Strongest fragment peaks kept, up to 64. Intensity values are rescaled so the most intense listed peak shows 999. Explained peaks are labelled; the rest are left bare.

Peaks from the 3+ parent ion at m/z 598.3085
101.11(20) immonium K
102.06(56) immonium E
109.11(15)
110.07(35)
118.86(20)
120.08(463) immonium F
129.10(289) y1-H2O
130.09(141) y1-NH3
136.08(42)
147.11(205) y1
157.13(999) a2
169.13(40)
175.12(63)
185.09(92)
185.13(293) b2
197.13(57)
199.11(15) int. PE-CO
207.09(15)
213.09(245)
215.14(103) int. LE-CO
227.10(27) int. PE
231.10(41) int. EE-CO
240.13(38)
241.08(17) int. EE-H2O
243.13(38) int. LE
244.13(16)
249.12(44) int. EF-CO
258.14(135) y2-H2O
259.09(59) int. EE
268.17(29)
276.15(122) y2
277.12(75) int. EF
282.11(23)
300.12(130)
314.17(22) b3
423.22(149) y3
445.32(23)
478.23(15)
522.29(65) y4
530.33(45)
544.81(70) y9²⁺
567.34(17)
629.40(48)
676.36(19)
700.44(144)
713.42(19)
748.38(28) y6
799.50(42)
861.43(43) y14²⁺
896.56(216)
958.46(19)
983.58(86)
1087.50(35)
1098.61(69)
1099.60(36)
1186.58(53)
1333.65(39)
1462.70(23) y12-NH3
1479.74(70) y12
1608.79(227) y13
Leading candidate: ALEEFDARLPEVFEK
Match confidence: 99%
Molecular formula: C82H125N19O26
Calculated mass: 1791.9043 Da
Error: -0.4 ppm
Intensity explained: 68%
Cleavages seen: 9 of 14
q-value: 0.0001
Species: Bacillus subtilis
Precursor neutral mass: 1791.904 Da

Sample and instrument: The biological material was derived from Bacillus subtilis subsp. subtilis str. 168. Recorded for this sample: strain: 168. Digest: trypsin. The mass spectrometer was Q Exactive.